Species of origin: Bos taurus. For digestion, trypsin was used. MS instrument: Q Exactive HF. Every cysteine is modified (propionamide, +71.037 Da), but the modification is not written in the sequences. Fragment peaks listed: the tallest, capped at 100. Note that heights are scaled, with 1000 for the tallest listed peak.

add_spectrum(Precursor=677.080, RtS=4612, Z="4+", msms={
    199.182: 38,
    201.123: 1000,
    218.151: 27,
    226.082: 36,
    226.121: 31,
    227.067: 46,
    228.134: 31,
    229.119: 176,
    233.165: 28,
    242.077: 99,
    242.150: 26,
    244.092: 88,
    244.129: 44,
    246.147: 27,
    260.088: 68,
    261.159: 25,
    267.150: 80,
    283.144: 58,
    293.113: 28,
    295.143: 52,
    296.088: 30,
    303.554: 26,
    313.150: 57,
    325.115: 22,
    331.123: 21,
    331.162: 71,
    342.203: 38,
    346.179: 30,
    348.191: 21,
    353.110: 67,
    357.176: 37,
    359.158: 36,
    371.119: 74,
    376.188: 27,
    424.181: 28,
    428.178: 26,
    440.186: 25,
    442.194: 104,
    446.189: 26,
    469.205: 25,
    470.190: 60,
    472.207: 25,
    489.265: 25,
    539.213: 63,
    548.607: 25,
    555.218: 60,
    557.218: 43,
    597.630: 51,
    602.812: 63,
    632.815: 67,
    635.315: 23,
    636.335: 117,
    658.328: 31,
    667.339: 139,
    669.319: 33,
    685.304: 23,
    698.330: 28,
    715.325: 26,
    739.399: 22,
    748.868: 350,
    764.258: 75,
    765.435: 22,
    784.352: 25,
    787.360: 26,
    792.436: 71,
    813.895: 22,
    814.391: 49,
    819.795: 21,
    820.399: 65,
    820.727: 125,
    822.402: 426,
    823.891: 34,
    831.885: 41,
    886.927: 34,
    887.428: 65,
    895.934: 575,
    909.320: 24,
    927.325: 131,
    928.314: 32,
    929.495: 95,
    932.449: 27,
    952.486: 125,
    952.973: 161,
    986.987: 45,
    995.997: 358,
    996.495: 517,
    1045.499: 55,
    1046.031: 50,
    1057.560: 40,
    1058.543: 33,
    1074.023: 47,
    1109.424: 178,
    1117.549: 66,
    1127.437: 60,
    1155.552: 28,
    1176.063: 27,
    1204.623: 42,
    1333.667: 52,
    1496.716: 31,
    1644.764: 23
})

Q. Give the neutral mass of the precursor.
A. Computed: 2704.291 Da. Method: (m/z − 1.00728) × 4.

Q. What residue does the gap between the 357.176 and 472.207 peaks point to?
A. A residue mass of 115.027, that of aspartate (D), matches the observed gap of 115.031.

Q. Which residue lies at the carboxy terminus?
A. Residue: lysine (K).

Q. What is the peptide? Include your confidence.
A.
1. DLQDSGVSIFFYEFQHRPSSFAK [very strong, 99%]

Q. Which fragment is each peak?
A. {"a2": 201.123, "y14 2+": 895.934, "y16 2+ M+1": 996.495, "y13 2+": 822.402, "y16 2+": 995.997, "y12 2+": 748.868, "b2": 229.119, "y11 2+": 667.339, "y15 2+": 952.486, "y6": 636.335, "DSG-H2O internal": 242.077, "y8": 929.495, "QD internal": 244.092, "FF-CO internal": 267.150, "y7": 792.436, "SGVS internal": 331.162, "DSG internal": 260.088, "y19 2+": 1117.549, "y14-NH3 2+": 887.428, "y10 2+": 602.812, "b10-NH3": 1045.499, "FF internal": 295.143, "y11": 1333.667, "y14 3+": 597.630, "y18 2+": 1074.023, "y16-H2O 2+": 986.987, "SGV internal": 244.129, "y10": 1204.623, "y9": 1057.560, "b3": 357.176, "DSGV internal": 359.158, "y14-H2O 2+": 886.927, "y11-H2O 2+": 658.328, "y12": 1496.716, "SGV-H2O internal": 226.121, "IF-CO internal": 233.165, "YE internal": 293.113, "y2": 218.151, "b7": 715.325, "LQ internal": 242.150, "b8-H2O": 784.352, "b4": 472.207, "y13 3+": 548.607, "IF internal": 261.159, "y15 3+": 635.315, "y13-NH3 2+": 813.895, "QDS internal": 331.123, "y3-NH3": 348.191}

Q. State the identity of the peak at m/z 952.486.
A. m/z 952.486 corresponds to y15 2+, i.e. the last 15 residues (IFFYEFQHRPSSFAK), charge 2+.